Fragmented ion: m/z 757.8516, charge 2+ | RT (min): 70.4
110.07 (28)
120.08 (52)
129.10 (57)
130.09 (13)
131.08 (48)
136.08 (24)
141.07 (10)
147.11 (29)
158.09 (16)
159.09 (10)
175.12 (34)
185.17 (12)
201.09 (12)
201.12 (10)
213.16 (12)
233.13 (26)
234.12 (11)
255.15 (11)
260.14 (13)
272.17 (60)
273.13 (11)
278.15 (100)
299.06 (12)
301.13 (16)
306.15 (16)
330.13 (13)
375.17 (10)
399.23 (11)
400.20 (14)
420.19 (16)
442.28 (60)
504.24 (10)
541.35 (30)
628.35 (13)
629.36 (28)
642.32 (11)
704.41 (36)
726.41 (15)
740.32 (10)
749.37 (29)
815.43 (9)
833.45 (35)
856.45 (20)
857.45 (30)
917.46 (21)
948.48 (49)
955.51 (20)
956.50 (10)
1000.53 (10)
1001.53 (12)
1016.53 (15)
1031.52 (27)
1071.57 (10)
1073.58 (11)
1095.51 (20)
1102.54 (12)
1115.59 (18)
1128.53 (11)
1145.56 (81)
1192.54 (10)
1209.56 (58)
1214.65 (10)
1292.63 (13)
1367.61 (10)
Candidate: [+57.0215]-TFNM[+15.9949]DEYVGLPR
Confidence in the match: toss-up, 55%
Explained peaks: 120.08 is imm(F); 131.08 is a1+; 136.08 is imm(Y); 158.09 is y1-NH3+; 175.12 is y1+; 255.15 is y2-NH3+; 272.17 is y2+; 278.15 is a2+; 306.15 is b2+; 420.19 is b3+; 442.28 is y4+; 541.35 is y5+; 704.41 is y6+; 833.45 is y7+; 948.48 is y8+; 1031.52 is y9-CH4SO+; 1095.51 is y9+; 1145.56 is y10-CH4SO+; 1192.54 is y10-NH3+; 1209.56 is y10+; 1292.63 is y11-CH4SO+

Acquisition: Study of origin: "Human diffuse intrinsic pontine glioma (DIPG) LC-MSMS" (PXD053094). Species of origin: Homo sapiens. The proteins had been digested by trypsin. Fragment spectra were generated by HCD and measured on Q Exactive HF.